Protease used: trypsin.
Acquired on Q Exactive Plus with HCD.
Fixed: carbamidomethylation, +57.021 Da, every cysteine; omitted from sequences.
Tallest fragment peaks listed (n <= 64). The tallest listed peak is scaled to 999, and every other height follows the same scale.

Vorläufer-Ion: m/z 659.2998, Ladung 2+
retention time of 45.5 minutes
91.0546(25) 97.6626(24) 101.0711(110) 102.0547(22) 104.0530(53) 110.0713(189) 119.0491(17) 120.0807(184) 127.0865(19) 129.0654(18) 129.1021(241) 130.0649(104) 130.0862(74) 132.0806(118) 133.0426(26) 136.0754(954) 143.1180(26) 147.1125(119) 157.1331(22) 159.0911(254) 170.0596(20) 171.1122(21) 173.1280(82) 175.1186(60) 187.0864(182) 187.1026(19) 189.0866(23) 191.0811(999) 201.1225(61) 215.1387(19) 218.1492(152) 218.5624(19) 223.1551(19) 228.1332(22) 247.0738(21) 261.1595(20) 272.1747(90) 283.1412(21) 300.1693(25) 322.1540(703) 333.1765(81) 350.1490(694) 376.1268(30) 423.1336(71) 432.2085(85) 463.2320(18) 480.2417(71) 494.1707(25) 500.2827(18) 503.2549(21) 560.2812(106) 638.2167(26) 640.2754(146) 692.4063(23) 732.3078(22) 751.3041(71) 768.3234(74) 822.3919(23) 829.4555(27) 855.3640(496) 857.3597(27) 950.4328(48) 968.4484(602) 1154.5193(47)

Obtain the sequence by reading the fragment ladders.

The precursor ion (m/z 659.2998, charge 2+) has a neutral mass of 1316.585 Da.

With water plus a proton (19.018) as the starting point, the y ladder from the C-terminus reads:
y1 147.1125: +128.0947 = K
y2 218.1492: +71.0367 = A
y3 333.1765: +115.0273 = D
y4 480.2417: +147.0652 = F
y5 640.2754: +160.0337 = C(+57.02)
y7 855.3640: +215.0886 = possibly N + T, or Q + S (order not shown)
y8 968.4484: +113.0844 = L/I
y9 1154.5193: +186.0709 = W
Delta (MH+ - last y): 163.07 = Y

In the b series, reading runs from the N-terminus and begins at a proton (1.007):
b2 350.1490: +349.1417 = possibly W + Y (order not shown)
b3 463.2320: +113.0830 = L/I

Together the steps give YWL[215.0886]CFDAK, with each open stretch written as its mass. Mass does not tell L from I, so L stands for either.

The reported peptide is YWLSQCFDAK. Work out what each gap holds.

215.0886: SQ, 215.091 by calculation
Calculated mass 1316.586 Da; observed 1316.585 Da.

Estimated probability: 99%
Peak labels: 147.11 y1; 218.15 y2; 333.18 y3; 480.24 y4; 640.28 y5; 855.36 y7; 968.45 y8; 1154.52 y9; 350.15 b2; 463.23 b3; 129.10 y1-H2O; 130.09 y1-NH3; 201.12 y2-NH3; 751.30 y6-NH3; 950.43 y8-H2O; 322.15 a2; 272.17 internal-WL-CO; 300.17 internal-WL; 376.13 internal-SQC; 423.13 internal-CFD; 494.17 internal-CFDA; 101.07 Imm-Q; 120.08 Imm-F; 133.04 Imm-C(cam); 136.08 Imm-Y; 159.09 Imm-W